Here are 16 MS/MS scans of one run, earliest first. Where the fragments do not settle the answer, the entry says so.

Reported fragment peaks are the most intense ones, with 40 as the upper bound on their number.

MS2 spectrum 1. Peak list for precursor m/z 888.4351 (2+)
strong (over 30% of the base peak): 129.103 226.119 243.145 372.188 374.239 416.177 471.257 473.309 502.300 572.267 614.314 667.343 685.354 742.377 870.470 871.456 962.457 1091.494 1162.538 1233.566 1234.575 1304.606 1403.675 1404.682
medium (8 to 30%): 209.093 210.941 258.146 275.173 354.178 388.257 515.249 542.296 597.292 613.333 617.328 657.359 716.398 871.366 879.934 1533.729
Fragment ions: 962.457 [y9] | 1091.494 [y10] | 1162.538 [y11] | 1233.566 [y12] | 1304.606 [y13] | 1403.675 [y14] | 243.145 [b2] | 372.188 [b3] | 471.257 [b4] | 542.296 [b5] | 613.333 [b6] | 129.103 [y1-H2O] | 258.146 [y2-H2O] | 226.119 [b2-NH3] | 354.178 [b3-H2O] | 667.343 [b7-NH3] | 416.177 [internal ESAQ] | 1234.575 [y12 M+1] | 1404.682 [y14 M+1]
Peptide call: NKEVAAAESAQQNASEK as its M+1 isotope 0.90
Modifications: none
Molecular formula: C71H119N23O30
Backbone bonds with an ion: 7 of 16

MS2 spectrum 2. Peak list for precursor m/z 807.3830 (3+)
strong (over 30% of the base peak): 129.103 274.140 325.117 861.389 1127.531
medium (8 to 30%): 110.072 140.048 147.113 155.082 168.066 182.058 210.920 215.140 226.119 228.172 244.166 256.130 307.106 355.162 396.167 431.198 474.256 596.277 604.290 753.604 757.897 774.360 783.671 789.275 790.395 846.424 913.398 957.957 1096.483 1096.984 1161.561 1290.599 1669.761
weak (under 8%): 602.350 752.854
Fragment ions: 147.113 [y1] | 474.256 [y4] | 602.350 [y5] | 846.424 [y7] | 1161.561 [y10] | 1290.599 [y11] | 1096.483 [y19^2] | 228.172 [b2] | 129.103 [y1-H2O] | 1096.984 [y19^2 M+1]
Peptide call: VKDEEEDGKVEVDTDEKPTEK as its M+1 isotope 0.90
Modifications: none
Molecular formula: C100H163N25O44
Backbone bonds with an ion: 7 of 20

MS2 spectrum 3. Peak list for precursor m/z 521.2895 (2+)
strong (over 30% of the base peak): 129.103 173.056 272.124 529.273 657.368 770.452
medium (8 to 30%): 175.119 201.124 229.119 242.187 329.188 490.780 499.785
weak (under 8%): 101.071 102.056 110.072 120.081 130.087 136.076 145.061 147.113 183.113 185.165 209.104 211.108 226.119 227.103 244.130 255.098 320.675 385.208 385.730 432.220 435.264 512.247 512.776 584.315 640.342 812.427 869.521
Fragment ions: 175.119 [y1] | 432.220 [y3] | 529.273 [y4] | 657.368 [y5] | 329.188 [y5^2] | 770.452 [y6] | 385.730 [y6^2] | 869.521 [y7] | 435.264 [y7^2] | 173.056 [b1] | 272.124 [b2] | 385.208 [b3] | 512.247 [y4-NH3] | 640.342 [y5-NH3] | 320.675 [y5-NH3^2] | 145.061 [a1] | 244.130 [a2] | 512.776 [precursor-NH3^2] | 226.119 [internal PQ] | 242.187 [internal IK] | 101.071 [immonium Q] | 102.056 [immonium E]
Peptide call: [Carbamyl]-EVIKPQER 0.90
Modifications: carbamylation on the N-terminus
Molecular formula: C44H76N14O15
Precursor mass error: +2.9 ppm
Backbone bonds with an ion: 6 of 7

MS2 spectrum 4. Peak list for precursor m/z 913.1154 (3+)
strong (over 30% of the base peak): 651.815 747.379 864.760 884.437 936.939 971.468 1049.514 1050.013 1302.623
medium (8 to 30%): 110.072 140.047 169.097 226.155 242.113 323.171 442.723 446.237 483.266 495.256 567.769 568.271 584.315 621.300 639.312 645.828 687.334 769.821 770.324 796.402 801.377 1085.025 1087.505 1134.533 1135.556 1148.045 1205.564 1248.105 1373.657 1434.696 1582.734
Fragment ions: 483.266 [y5] | 584.315 [y6] | 747.379 [y7] | 884.437 [y8] | 442.723 [y8^2] | 971.468 [y9] | 1134.533 [y10] | 567.769 [y10^2] | 1205.564 [y11] | 1302.623 [y12] | 651.815 [y12^2] | 1373.657 [y13] | 687.334 [y13^2] | 801.377 [y15^2] | 936.939 [y18^2] | 1049.514 [y20^2] | 1085.025 [y21^2] | 1248.105 [y24^2] | 864.760 [y25^3] | 242.113 [b3] | 568.271 [b6] | 639.312 [b7] | 1434.696 [b15] | 621.300 [b7-H2O] | 169.097 [internal AP] | 226.155 [internal PK] | 323.171 [internal PPQ] | 495.256 [internal PPQTA] | 110.072 [immonium H] | 1050.013 [y20^2 M+1]
Peptide call: SGPPQTAPKPSSPMAPAYSHYTGGPPR as its M+1 isotope 0.99
Modifications: none
Molecular formula: C121H182N34O37S
Backbone bonds with an ion: 15 of 26

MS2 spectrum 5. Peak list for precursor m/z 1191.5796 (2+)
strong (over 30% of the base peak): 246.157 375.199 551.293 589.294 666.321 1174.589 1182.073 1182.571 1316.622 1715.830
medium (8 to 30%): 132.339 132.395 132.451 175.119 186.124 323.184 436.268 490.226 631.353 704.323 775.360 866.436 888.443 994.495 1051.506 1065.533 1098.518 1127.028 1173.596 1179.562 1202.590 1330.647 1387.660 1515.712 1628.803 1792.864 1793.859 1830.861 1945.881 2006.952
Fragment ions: 175.119 [y1] | 246.157 [y2] | 375.199 [y3] | 490.226 [y4] | 589.294 [y5] | 704.323 [y6] | 775.360 [y7] | 888.443 [y8] | 1051.506 [y9] | 1179.562 [y10] | 1316.622 [y11] | 1387.660 [y12] | 1515.712 [y13] | 1628.803 [y14] | 1715.830 [y15] | 1830.861 [y16] | 1945.881 [y17] | 1098.518 [y19^2] | 1127.028 [y20^2] | 186.124 [b2] | 323.184 [b3] | 436.268 [b4] | 551.293 [b5] | 666.321 [b6] | 866.436 [b8] | 994.495 [b9] | 1065.533 [b10] | 1202.590 [b11] | 1330.647 [b12] | 1792.864 [b16] | 2006.952 [b18] | 1174.589 [a11] | 1182.073 [precursor-H2O^2] | 1182.571 [precursor-NH3^2] | 1793.859 [b16 M+1]
Peptide call: KGHLDDSLQAHQYLADVDEAR as its M+1 isotope 0.99
Modifications: none
Molecular formula: C101H157N31O36
Backbone bonds with an ion: 20 of 20

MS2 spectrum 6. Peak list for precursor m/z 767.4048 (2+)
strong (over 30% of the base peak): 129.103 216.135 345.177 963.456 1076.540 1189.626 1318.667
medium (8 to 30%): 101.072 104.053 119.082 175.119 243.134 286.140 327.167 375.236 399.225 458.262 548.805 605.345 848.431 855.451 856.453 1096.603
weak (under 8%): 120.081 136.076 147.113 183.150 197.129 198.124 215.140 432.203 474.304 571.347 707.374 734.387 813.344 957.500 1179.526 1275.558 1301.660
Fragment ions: 175.119 [y1] | 375.236 [y3] | 474.304 [y4] | 605.345 [y5] | 734.387 [y6] | 848.431 [y7] | 963.456 [y8] | 1076.540 [y9] | 1189.626 [y10] | 1318.667 [y11] | 216.135 [b2] | 345.177 [b3] | 458.262 [b4] | 571.347 [b5] | 198.124 [b2-H2O] | 327.167 [b3-H2O] | 215.140 [internal EL-CO] | 243.134 [internal EL] | 104.053 [immonium M]
Peptide call: SKELLDNEMVSLR 0.99
Modifications: none
Molecular formula: C64H112N18O23S
Precursor mass error: +5.3 ppm
Backbone bonds with an ion: 10 of 12

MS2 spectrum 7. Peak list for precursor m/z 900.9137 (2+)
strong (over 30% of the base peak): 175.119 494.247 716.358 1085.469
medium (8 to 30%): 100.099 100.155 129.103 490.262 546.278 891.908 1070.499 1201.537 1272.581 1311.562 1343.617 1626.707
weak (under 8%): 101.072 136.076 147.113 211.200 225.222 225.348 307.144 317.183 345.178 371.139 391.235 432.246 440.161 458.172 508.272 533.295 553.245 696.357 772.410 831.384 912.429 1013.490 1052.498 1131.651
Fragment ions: 175.119 [y1] | 490.262 [y4] | 716.358 [y6] | 831.384 [y7] | 494.247 [y8^2] | 371.139 [b3] | 458.172 [b4] | 1085.469 [b9] | 1311.562 [b11] | 1626.707 [b14] | 440.161 [b4-H2O] | 553.245 [b5-H2O] | 891.908 [precursor-H2O^2] | 101.072 [immonium Q]
Peptide call: C[Pyro-carbamidomethyl]VQSLQDRDPESLDR 0.70

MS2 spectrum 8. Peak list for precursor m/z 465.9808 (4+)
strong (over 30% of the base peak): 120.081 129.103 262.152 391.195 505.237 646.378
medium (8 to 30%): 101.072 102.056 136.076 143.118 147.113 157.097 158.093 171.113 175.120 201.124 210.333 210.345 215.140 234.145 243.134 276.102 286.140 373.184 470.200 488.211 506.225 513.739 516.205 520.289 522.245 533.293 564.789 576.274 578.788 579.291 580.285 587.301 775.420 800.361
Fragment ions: 175.120 [y1] | 262.152 [y2] | 505.237 [y4] | 576.274 [y5] | 391.195 [b3] | 506.225 [b4] | 800.361 [b6] | 522.245 [b8^2] | 578.788 [b9^2] | 158.093 [y1-NH3] | 373.184 [b3-H2O] | 488.211 [b4-H2O] | 101.072 [immonium Q] | 102.056 [immonium E] | 120.081 [immonium F] | 579.291 [b9^2 M+1]
Peptide call: KFDDFFKDLQANESR as its M+1 isotope 0.99
Modifications: none
Molecular formula: C83H122N22O27
Backbone bonds with an ion: 9 of 14

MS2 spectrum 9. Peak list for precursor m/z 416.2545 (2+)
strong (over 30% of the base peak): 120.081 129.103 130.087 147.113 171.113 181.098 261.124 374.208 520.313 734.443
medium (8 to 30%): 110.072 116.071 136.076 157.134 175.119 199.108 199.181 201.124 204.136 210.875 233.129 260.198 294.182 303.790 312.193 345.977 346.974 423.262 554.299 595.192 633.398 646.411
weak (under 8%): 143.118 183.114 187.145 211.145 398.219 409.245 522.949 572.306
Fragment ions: 147.113 [y1] | 260.198 [y2] | 423.262 [y3] | 520.313 [y4] | 633.398 [y5] | 734.443 [y6] | 199.108 [b2] | 312.193 [b3] | 409.245 [b4] | 572.306 [b5] | 129.103 [y1-H2O] | 130.087 [y1-NH3] | 181.098 [b2-H2O] | 294.182 [b3-H2O] | 554.299 [b5-H2O] | 171.113 [a2] | 211.145 [internal LP] | 233.129 [internal PY-CO] | 261.124 [internal PY] | 374.208 [internal LPY] | 136.076 [immonium Y]
Peptide call: PTLPYLK 0.99
Modifications: none
Molecular formula: C41H66N8O10
Precursor mass error: +5.1 ppm
Backbone bonds with an ion: 6 of 6

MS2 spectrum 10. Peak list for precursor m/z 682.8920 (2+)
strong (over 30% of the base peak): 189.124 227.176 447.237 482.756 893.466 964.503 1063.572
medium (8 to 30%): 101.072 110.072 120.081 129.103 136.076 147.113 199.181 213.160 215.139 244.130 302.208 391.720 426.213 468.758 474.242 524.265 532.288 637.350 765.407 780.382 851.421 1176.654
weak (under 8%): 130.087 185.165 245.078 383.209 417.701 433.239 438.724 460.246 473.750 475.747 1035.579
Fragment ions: 189.124 [y2] | 302.208 [y3] | 524.265 [b5] | 637.350 [b6] | 765.407 [b7] | 383.209 [b7^2] | 893.466 [b8] | 447.237 [b8^2] | 964.503 [b9] | 482.756 [b9^2] | 1063.572 [b10] | 532.288 [b10^2] | 1176.654 [b11] | 438.724 [b8-NH3^2] | 473.750 [b9-H2O^2] | 474.242 [b9-NH3^2] | 1035.579 [a10] | 185.165 [internal VL-CO] | 199.181 [internal LL-CO] | 213.160 [internal VL] | 227.176 [internal LL] | 101.072 [immonium Q] | 110.072 [immonium H]
Peptide call: IMAHAIQQAVLLG 0.99
Modifications: none
Molecular formula: C61H105N17O16S
Precursor mass error: +3.6 ppm
Backbone bonds with an ion: 7 of 12

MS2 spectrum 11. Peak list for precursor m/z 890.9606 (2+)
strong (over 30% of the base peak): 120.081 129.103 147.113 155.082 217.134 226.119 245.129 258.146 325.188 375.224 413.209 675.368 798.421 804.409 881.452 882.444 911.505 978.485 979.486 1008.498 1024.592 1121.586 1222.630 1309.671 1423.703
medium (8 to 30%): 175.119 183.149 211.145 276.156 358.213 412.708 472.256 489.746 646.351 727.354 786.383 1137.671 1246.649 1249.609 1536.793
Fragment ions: nothing assigned
Peptide call: none found

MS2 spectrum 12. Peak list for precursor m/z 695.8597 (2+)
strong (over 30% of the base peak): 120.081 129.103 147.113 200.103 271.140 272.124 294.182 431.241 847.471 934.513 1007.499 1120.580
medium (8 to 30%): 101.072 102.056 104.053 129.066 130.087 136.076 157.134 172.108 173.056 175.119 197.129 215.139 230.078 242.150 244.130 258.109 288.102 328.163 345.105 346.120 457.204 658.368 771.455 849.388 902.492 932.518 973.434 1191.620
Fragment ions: 147.113 [y1] | 294.182 [y2] | 431.241 [y3] | 658.368 [y5] | 771.455 [y6] | 934.513 [y7] | 1120.580 [y9] | 1191.620 [y10] | 200.103 [b2] | 271.140 [b3] | 328.163 [b4] | 457.204 [b5] | 129.103 [y1-H2O] | 130.087 [y1-NH3] | 172.108 [a2] | 101.072 [internal AG-CO] | 129.066 [internal AG] | 258.109 [internal AGE] | 102.056 [immonium E] | 120.081 [immonium F] | 136.076 [immonium Y]
Peptide call: [Carbamyl]-GVAGEYLNLHFK 0.85
Modifications: carbamylation on the N-terminus
Molecular formula: C64H95N17O18
Precursor mass error: +0.5 ppm
Backbone bonds with an ion: 9 of 11

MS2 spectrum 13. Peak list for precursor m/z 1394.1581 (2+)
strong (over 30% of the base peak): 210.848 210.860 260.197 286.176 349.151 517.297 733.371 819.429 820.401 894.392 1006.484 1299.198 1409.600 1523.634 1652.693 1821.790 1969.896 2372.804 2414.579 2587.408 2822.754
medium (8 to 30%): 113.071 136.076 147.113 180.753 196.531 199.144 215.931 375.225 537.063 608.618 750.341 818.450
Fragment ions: 147.113 [y1] | 260.197 [y2] | 375.225 [y3] | 517.297 [y5] | 733.371 [y7] | 820.401 [y8] | 1006.484 [y9] | 1409.600 [y13] | 1523.634 [y14] | 1821.790 [y17] | 199.144 [b2] | 286.176 [b3] | 818.450 [b8] | 349.151 [internal GYQ] | 136.076 [immonium Y]
Peptide call: VVSLGYQAFGLQNGGEC[Carbamidomethyl]WSSEAADIK as its M+1 isotope 0.70; else VVSLGYQ[Deamidated]AFGLQNGGEC[Carbamidomethyl]WSSEAADIK 0.15; else VVSLGYQAFGLQN[Deamidated]GGEC[Carbamidomethyl]WSSEAADIK 0.05; else VVSLGYQAFGLQ[Deamidated]NGGEC[Carbamidomethyl]WSSEAADIK 0.05
Either deamidation, or the instrument picked a heavier isotope.

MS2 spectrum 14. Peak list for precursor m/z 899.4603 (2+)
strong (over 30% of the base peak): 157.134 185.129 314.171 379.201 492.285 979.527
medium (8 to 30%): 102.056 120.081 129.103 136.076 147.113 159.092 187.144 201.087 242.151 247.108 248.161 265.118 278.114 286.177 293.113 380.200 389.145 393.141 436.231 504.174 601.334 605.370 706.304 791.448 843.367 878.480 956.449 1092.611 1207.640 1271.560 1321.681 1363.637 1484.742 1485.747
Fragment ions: 147.113 [y1] | 248.161 [y2] | 379.201 [y3] | 492.285 [y4] | 605.370 [y5] | 791.448 [y6] | 878.480 [y7] | 979.527 [y8] | 1092.611 [y9] | 1207.640 [y10] | 1321.681 [y11] | 1484.742 [y12] | 185.129 [b2] | 314.171 [b3] | 706.304 [b6] | 129.103 [y1-H2O] | 157.134 [a2] | 286.177 [a3] | 201.087 [internal AE] | 265.118 [internal EY-CO] | 278.114 [internal YN] | 293.113 [internal EY] | 393.141 [internal YND] | 102.056 [immonium E] | 136.076 [immonium Y] | 159.092 [immonium W] | 1485.747 [y12 M+1]
Peptide call: IAEYNDITSWLLMTK 0.99
Modifications: none
Molecular formula: C82H128N18O25S
Precursor mass error: +2.3 ppm
Backbone bonds with an ion: 13 of 14

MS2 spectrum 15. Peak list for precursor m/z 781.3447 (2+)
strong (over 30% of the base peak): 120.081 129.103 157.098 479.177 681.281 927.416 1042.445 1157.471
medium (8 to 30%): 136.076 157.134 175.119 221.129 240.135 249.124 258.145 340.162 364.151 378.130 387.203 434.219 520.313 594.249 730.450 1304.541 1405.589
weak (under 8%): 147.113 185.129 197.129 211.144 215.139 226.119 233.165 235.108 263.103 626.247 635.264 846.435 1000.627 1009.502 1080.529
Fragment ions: 175.119 [y1] | 434.219 [y3] | 594.249 [y4] | 681.281 [y5] | 927.416 [y7] | 1042.445 [y8] | 1157.471 [y9] | 1304.541 [y10] | 1405.589 [y11] | 157.098 [b1] | 258.145 [b2] | 635.264 [b5] | 240.135 [b2-H2O] | 387.203 [b3-H2O] | 129.103 [a1] | 221.129 [internal TF-CO] | 235.108 [internal FD-CO] | 249.124 [internal TF] | 263.103 [internal FD] | 364.151 [internal TFD] | 378.130 [internal FDD] | 479.177 [internal TFDD] | 120.081 [immonium F]
Peptide call: [Carbamyl]-ITFDDFVSC[Carbamidomethyl]C[Carbamidomethyl]VR 0.85
Modifications: carbamylation on the N-terminus, carbamidomethylation on C9 and carbamidomethylation on C10
Molecular formula: C66H100N18O22S2
Precursor mass error: +3.0 ppm
Backbone bonds with an ion: 9 of 11

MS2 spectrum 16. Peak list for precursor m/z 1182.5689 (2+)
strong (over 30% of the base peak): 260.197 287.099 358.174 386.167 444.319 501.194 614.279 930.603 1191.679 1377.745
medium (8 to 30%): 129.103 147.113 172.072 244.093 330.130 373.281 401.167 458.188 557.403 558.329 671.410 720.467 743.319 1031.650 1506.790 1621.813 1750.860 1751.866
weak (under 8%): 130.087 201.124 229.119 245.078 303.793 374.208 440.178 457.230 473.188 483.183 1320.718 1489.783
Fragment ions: 147.113 [y1] | 260.197 [y2] | 373.281 [y3] | 444.319 [y4] | 557.403 [y5] | 720.467 [y6] | 930.603 [y8] | 1031.650 [y9] | 1191.679 [y10] | 1320.718 [y11] | 1377.745 [y12] | 1506.790 [y13] | 1621.813 [y14] | 1750.860 [y15] | 172.072 [b2] | 287.099 [b3] | 386.167 [b4] | 501.194 [b5] | 614.279 [b6] | 743.319 [b7] | 129.103 [y1-H2O] | 130.087 [y1-NH3] | 483.183 [b5-H2O] | 358.174 [a4] | 201.124 [internal DL-CO] | 229.119 [internal DL] | 245.078 [internal ED] | 330.130 [internal DVD] | 374.208 [internal PLY] | 401.167 [internal ADVD] | 457.230 [internal VDLE] | 473.188 [internal DLED] | 558.329 [internal PLYIA] | 671.410 [internal PLYIAI] | 1751.866 [y15 M+1]
Peptide call: [Carbamyl]-GADVDLEDEGEC[Carbamidomethyl]TPLYIAILK 0.85
Modifications: carbamylation on the N-terminus and carbamidomethylation on C12
Molecular formula: C102H162N24O38S
Precursor mass error: +1.3 ppm
Backbone bonds with an ion: 18 of 20

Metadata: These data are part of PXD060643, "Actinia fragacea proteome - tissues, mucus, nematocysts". Biological source: Actinia fragacea. Conditions of this sample: extract: SDT buffer protein extract, trypsin digest. Digestion was done with trypsin. Instrument: Q Exactive HF; fragmentation: HCD.